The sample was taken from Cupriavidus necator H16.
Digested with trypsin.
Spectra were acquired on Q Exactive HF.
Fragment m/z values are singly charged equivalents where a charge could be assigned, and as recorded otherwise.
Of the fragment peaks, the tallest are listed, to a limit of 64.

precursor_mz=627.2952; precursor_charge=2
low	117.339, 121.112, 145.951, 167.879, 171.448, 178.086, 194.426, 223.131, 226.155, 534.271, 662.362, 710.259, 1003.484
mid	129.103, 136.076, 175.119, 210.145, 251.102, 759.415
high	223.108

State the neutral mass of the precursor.
That works out to 1252.576 Da: (m/z − 1.00728) × 2.

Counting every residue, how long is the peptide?
10 residues long.

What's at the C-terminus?
Residue: arginine (R).

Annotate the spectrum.
a2 (223.108), y6 (759.415), b2 (251.102), Y immonium (136.076), y1 (175.119), PK internal (226.155), y4 (534.271), y8 (1003.484), y5 (662.362)

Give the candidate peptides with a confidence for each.
  SYEDPKEVMR 99%